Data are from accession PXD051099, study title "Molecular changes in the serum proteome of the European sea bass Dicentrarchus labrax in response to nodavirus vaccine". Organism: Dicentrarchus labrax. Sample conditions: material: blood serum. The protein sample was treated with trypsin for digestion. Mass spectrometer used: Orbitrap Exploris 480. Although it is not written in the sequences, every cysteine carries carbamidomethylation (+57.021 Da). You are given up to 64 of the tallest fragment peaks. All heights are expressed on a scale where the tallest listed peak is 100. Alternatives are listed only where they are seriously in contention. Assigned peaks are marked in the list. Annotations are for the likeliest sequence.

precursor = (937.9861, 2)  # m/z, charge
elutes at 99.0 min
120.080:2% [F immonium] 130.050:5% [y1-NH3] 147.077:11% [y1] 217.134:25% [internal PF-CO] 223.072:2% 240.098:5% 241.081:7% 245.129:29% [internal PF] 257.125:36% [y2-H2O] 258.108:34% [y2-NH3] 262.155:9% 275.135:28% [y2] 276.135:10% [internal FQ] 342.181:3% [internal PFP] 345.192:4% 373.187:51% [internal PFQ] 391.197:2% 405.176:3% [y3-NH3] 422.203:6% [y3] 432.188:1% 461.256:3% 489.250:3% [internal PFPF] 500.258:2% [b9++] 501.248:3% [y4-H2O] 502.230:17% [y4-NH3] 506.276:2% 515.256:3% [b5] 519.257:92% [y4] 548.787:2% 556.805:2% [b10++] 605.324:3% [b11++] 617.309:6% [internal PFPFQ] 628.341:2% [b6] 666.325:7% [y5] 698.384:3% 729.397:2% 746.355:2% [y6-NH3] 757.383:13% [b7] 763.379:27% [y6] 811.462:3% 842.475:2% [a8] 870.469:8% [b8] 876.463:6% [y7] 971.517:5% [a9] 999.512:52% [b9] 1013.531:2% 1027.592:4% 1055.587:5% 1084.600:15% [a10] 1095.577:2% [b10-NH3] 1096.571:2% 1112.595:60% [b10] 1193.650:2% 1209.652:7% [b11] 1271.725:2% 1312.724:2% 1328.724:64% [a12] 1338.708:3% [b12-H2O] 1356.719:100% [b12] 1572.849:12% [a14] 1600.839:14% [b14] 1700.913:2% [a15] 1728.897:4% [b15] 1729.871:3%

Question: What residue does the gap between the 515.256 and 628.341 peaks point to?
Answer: Subtraction gives 113.085, which matches the residue mass of leucine or isoleucine (L/I) (113.084).

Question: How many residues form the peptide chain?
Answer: Residue count: 16.

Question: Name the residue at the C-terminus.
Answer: Glutamine, Q.

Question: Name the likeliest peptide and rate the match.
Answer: VSDGRLEIELPFPFQQ, firm

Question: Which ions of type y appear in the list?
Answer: y1, y2, y3, y4, y5, y6 and y7.

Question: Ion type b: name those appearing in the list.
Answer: b5, b6, b7, b8, b9, b10, b11, b12, b14 and b15.

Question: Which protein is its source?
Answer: Vitellogenin domain-containing protein (apobb.1, A0A8C4GX89), residues 3792 to 3807.

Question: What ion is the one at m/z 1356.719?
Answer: m/z 1356.719: b12, the first 12 residues (VSDGRLEIELPF), charge 1+.